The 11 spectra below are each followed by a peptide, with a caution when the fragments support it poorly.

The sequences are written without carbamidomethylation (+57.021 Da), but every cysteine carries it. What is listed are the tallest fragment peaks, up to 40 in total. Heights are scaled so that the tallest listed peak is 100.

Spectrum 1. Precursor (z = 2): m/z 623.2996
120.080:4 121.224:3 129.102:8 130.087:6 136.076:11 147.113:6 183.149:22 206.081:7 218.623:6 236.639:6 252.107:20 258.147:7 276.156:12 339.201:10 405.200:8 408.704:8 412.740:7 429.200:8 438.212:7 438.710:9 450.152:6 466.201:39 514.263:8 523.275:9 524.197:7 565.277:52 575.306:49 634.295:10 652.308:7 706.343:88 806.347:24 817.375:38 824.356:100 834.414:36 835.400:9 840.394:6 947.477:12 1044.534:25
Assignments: no ion series assigned
Assignment: not identified

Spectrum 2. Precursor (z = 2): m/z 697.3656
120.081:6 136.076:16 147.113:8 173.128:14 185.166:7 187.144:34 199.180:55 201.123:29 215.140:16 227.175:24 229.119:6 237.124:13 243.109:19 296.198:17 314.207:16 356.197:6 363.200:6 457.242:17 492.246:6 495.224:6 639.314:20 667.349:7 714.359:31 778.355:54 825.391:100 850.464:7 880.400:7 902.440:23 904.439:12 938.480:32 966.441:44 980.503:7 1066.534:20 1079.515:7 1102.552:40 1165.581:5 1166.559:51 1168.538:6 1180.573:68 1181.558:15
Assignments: no ion series assigned
Assignment: unknown

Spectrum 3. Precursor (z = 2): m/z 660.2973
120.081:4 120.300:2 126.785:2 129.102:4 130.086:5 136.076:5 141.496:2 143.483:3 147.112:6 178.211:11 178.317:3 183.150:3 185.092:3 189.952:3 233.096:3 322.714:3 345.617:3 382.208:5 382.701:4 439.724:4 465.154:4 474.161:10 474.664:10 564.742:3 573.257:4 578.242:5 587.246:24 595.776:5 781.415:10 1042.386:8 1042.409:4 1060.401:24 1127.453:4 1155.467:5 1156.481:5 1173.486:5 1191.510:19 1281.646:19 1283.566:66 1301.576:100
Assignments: no ion series assigned
Assignment: no confident match

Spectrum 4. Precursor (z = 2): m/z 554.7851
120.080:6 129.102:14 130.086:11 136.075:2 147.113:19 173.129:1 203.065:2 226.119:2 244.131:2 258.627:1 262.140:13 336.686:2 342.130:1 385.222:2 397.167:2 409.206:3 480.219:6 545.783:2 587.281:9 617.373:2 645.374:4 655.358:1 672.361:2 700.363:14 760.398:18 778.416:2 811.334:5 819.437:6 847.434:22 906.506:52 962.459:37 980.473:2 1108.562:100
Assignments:
imm. F	120.080
y1-H2O	129.102
y1-NH3	130.086
y1	147.113
b2	203.065
y2-H2O	244.131
y2	262.140
int DLR	385.222
y3	409.206
prec-H2O++	545.783
b5	587.281
b6	700.363
a7	819.437
b7	847.434
y7	906.506
b8	962.459
prec	1108.562
Assignment: SDLRDIFDK
Certainty: probable, 90%
Error: -0.4 ppm
Bonds covered: 5 of 8
Stretches of unproven order: S1-D2, L3-D5

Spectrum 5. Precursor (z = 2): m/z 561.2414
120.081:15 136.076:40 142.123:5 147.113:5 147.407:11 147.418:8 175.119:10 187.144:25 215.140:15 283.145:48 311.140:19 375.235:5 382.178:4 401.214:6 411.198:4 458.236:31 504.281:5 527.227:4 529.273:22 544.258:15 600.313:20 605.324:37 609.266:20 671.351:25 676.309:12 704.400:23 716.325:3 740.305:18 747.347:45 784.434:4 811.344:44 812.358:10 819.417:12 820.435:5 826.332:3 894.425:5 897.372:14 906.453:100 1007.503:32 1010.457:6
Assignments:
imm. F	120.081
imm. Y	136.076
y1	175.119
a2	283.145
b2	311.140
b3	382.178
y5	609.266
y6-CH4SO	676.309
y6	740.305
y7-CH4SO	747.347
y7	811.344
Assignment: YFAMGEM(+15.99)TR
Certainty: favoured, 75%

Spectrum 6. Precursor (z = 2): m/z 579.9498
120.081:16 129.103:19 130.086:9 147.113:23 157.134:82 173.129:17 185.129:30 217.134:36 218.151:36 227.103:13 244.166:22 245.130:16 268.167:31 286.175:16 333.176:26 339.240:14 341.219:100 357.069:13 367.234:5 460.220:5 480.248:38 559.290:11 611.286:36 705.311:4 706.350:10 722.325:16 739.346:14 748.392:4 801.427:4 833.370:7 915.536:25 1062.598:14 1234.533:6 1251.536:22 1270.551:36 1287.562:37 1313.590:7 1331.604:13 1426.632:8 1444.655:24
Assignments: no ion series assigned
Assignment: none found

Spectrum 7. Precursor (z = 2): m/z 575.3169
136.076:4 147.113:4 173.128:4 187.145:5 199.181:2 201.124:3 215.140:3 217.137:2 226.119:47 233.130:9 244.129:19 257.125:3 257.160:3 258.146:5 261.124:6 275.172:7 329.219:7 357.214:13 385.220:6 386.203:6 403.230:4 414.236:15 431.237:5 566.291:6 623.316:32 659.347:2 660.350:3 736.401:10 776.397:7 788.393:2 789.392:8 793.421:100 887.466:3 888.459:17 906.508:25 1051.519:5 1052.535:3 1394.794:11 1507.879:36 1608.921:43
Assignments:
y1	147.113
y2-NH3	201.124
b2-H2O	226.119
b2	244.129
a3	329.219
b3	357.214
y4-NH3	414.236
y7-NH3	776.397
y7	793.421
y8	906.508
Assignment: KDLNTFNVAK
Certainty: outside chance, 35%

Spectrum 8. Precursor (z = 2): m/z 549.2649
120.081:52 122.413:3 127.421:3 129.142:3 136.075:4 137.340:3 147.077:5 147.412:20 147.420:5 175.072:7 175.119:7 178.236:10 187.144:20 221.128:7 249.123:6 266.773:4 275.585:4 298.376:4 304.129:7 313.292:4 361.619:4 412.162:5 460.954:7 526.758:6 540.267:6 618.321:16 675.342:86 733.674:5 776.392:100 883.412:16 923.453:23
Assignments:
imm. F	120.081
a2	147.077
b2	175.072
y1	175.119
int FT-CO	221.128
int FT	249.123
b3-H2O	304.129
y5	618.321
y6	675.342
y7	776.392
y8	923.453
Assignment: SSFTGSQVER
Certainty: probable, 95%
Error: +0.3 ppm
Bonds covered: 5 of 9
Species: Trichoplusia ni
Stretches of unproven order: S6-E9

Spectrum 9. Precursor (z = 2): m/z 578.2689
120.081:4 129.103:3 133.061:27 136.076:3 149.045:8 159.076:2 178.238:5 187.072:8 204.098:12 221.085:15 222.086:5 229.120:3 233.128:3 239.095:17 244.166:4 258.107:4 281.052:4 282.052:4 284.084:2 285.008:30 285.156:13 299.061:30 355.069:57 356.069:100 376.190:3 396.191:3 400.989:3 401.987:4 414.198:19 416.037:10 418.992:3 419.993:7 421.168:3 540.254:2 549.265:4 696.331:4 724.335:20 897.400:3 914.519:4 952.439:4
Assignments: no ion series assigned
Assignment: no reliable match

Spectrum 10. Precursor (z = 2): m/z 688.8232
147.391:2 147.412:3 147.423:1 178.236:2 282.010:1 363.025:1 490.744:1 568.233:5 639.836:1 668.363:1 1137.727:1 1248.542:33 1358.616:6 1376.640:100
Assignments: no ion series assigned
Assignment: no reliable match

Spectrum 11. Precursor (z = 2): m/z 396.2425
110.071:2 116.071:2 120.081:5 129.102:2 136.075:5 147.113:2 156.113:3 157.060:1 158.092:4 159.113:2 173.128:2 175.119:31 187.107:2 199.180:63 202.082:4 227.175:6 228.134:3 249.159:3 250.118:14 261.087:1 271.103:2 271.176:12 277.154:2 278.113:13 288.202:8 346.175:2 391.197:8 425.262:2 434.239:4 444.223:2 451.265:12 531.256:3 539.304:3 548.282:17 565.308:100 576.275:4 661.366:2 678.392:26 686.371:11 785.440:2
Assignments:
imm. Y	136.075
y1-NH3	158.092
y1	175.119
a2	199.180
b2	227.175
int IGG	228.134
int YL-CO	249.159
y2-NH3	271.176
int YL	277.154
int GGY	278.113
y2	288.202
int IGGY	391.197
y3-NH3	434.239
y3	451.265
y5-NH3	548.282
y5	565.308
y6-NH3	661.366
y6	678.392
Assignment: IIGGYLR
Certainty: uncertain, 60%
Competing matches: ILGGYLR (outside chance, 20%)
I/L variants: identical fragment masses.

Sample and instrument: Species in the dataset: Spodoptera frugiperda and Trichoplusia ni. For digestion, trypsin was used. These are deconvoluted peaks, so an ion of higher charge, the precursor included, can appear at its 1+ m/z.